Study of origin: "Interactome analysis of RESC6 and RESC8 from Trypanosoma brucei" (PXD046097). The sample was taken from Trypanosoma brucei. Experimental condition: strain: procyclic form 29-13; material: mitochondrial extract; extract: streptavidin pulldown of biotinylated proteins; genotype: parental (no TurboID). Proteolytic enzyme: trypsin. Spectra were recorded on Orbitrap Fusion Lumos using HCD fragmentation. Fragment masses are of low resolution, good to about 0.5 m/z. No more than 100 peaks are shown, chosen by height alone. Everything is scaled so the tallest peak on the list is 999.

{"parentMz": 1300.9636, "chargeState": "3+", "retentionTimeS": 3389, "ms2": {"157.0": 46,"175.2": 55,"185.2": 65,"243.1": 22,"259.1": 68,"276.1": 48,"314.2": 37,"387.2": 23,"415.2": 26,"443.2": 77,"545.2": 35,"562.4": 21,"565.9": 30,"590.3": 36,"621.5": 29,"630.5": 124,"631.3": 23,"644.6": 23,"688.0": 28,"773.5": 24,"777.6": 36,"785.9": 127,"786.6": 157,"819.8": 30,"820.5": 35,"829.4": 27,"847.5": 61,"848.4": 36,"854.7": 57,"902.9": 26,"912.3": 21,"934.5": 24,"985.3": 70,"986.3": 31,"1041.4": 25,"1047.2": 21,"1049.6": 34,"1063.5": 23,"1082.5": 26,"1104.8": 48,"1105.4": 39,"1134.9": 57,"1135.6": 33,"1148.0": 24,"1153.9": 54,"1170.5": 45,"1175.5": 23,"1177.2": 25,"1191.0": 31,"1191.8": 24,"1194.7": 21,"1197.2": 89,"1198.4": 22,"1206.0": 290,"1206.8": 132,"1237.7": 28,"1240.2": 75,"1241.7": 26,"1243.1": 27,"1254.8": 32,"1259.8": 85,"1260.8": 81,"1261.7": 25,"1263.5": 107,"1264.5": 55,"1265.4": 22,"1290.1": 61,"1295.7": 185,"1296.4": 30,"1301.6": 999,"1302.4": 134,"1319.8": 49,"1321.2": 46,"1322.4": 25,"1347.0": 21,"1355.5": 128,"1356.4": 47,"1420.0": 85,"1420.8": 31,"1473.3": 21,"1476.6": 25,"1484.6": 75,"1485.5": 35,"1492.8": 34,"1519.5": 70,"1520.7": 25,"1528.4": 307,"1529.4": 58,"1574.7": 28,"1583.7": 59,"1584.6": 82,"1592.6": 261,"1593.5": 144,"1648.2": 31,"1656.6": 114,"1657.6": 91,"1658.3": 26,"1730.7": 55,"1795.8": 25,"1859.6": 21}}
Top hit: ALEEFKESEEALDAAGIEFNHPVDENNEEVLTRR
Confidence: 0.99
Modified residues: none; Chemical formula: C167H258N46O62; Monoisotopic mass: 3899.8450 Da; Mass error: +6.1 ppm; Intensity explained: 35%; Bond coverage: 22 of 33; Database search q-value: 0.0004; Neutral mass: 3899.869 Da; Residues whose order the peaks leave open: A1-L2, L12-D13, G16-I17, E18-N20, P22-V23, N26-E28, L31-R33
Assigned peaks: 1206.0 -> y_21(2+), 1592.6 -> y_28(2+), 1355.5 -> y_24(2+), 785.9 -> y_13(2+), 630.5 -> y_10(2+), 1656.6 -> y_29(2+), 1259.8 -> y_10, 1420.0 -> y_25(2+), 1260.8 -> y_10 13C, 443.2 -> b_4, 1484.6 -> y_26(2+), 185.2 -> b_2, 847.5 -> b_7, 1134.9 -> y_19(2+), 854.7 -> y_14(2+), 175.2 -> y_1, 1153.9 -> y_30(3+), 1319.8 -> y_23(2+), 1104.8 -> y_29(3+), 1170.5 -> y_20(2+), 590.3 -> b_5, 848.4 -> b_7 13C, 545.2 -> y_4, 1049.6 -> y_17(2+), 565.9 -> y_9(2+), 688.0 -> y_11(2+), 1243.1 -> b_33(3+), 829.4 -> b_7-18, 773.5 -> y_6, 934.5 -> b_8, 1175.5 -> b_10-17, 387.2 -> y_6(2+), 644.6 -> y_5, 1063.5 -> b_9, 562.4 -> a_5